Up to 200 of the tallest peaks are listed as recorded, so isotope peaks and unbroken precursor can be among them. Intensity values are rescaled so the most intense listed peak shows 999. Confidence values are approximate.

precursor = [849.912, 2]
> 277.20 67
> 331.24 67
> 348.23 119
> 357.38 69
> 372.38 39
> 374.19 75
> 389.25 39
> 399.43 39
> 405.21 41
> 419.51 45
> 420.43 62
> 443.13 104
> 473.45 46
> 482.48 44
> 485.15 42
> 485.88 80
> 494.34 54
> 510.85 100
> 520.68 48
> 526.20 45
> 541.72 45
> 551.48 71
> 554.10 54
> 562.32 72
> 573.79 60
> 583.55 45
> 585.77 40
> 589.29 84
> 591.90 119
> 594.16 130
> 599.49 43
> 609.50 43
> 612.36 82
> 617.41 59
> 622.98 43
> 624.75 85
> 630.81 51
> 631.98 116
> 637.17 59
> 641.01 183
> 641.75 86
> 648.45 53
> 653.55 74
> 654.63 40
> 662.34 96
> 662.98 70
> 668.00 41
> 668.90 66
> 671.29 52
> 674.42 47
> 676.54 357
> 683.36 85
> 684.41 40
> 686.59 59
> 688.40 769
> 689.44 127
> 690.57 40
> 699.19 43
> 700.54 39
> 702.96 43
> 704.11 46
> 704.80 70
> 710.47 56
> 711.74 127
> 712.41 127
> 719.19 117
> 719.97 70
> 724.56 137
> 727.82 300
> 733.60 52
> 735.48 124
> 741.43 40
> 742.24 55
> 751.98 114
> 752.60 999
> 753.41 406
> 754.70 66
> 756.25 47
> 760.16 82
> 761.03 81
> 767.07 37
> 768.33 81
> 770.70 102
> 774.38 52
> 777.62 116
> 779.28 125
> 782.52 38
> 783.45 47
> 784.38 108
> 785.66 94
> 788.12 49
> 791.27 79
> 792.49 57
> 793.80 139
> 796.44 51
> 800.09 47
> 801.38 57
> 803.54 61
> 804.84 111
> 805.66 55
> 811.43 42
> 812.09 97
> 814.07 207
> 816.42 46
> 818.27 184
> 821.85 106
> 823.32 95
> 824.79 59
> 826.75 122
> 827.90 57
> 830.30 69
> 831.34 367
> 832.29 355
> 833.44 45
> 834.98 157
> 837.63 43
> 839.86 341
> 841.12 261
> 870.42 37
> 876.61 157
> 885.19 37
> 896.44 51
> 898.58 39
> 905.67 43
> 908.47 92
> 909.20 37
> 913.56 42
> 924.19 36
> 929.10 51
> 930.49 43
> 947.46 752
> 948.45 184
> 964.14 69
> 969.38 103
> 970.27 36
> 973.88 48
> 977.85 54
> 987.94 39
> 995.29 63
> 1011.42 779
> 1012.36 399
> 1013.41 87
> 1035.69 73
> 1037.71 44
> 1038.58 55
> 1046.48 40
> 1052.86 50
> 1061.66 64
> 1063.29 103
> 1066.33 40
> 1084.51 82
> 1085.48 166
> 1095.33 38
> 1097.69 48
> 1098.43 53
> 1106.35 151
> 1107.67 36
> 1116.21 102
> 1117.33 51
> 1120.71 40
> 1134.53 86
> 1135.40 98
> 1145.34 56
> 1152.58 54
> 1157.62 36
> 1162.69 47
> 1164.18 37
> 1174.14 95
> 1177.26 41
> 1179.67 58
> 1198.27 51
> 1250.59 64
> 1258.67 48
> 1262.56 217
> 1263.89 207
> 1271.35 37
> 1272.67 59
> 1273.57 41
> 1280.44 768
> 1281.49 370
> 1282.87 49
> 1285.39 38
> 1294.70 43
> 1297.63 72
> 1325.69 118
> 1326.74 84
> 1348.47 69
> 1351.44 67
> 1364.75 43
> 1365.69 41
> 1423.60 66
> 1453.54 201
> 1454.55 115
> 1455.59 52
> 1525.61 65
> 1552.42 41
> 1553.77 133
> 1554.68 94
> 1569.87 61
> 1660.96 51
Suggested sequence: LYAAPVDGSDWQQVK plus a sodium ion in place of a proton (+21.982 Da), site not determined
Match confidence: 90%
Protein match: Uncharacterized protein (M408DRAFT_202700, A0A0C3B333)
Protein positions: 43-57
Ion assignments:
277.20	b2+
348.23	b3+
374.19	y3+
641.01	y11++
676.54	y12++
688.40	y5+
689.44	y5+ M+1
711.74	y13++
752.60	b7+
753.41	b7+ M+1
791.27	b8-H2O+
803.54	y6+
841.12	parent-H2O++
896.44	b9+
947.46	y8+
948.45	y8+ M+1
1011.42	b10+
1012.36	b10+ M+1
1084.51	y9+
1262.56	y11-H2O+
1280.44	y11+
1281.49	y11+ M+1
1325.69	b12+
1326.74	b12+ M+1
1453.54	b13+
1454.55	b13+ M+1

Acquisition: The specimen is from Serendipita vermifera MAFF 305830. The peptides come from proteins digested with trypsin. Fragments were measured at unit resolution, so match them within 0.5 m/z.